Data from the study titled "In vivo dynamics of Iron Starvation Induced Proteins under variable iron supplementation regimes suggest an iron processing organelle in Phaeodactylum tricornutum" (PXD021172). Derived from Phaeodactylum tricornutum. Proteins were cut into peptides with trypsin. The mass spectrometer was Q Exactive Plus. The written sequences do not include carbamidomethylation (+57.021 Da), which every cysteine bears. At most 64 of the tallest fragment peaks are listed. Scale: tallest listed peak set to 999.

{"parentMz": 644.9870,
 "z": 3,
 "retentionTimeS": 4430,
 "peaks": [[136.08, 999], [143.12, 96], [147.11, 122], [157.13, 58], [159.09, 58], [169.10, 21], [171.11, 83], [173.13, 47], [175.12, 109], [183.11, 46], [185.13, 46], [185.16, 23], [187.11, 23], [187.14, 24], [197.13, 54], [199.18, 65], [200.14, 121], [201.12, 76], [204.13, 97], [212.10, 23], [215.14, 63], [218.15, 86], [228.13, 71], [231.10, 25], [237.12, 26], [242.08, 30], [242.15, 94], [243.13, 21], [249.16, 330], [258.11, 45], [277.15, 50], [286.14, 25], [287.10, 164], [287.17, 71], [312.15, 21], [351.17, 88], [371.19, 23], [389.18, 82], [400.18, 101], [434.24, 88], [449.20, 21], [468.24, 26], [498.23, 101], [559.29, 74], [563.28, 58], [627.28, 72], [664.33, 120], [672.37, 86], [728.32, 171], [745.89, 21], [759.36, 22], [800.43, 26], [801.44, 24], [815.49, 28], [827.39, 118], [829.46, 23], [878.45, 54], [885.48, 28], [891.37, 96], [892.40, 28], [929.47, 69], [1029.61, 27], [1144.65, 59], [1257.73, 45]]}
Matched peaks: 147.11 y1 +K | 204.13 y2 +G | 351.17 y3 +M[+15.9949] | 498.23 y4 +F | 627.28 y5 +E | 728.32 y6 +T | 171.11 b2 +VA | 559.29 b5 +IQM[+15.9949] | 672.37 b6 +L | 800.43 b7 +Q | 929.47 b8 +E | 187.11 y2-NH3 | 287.17 y3-CH4SO | 434.24 y4-CH4SO | 563.28 y5-CH4SO | 664.33 y6-CH4SO | 827.39 y7-CH4SO | 143.12 a2 | 157.13 internal-AI-CO | 185.13 internal-AI | 215.14 internal-EL-CO | 231.10 internal-TE | 242.15 internal-IQ | 243.13 internal-EL | 249.16 internal-LY-CO | 258.11 internal-QE | 277.15 internal-LY | 371.19 internal-LQE | 389.18 internal-IQM[+15.9949] | 136.08 imm Y
Rank 1: VAIQM[+15.9949]LQELYTEFM[+15.9949]GK 0.99
Modified residues: oxidation on M5 and oxidation on M14 | Formula: C86H137N19O27S2 | Mass error: +1.0 ppm | Bond coverage: 11 of 15 | Protein match: V-SNARE coiled-coil homology domain-containing protein (PTTT1_LOCUS37370, A0A8J9X618) | Location: 17-32 | Organism: Phaeodactylum tricornutum | Neutral mass: 1931.939 Da | Stretches of unproven order: V1-A2, I3-M5, L9-Y10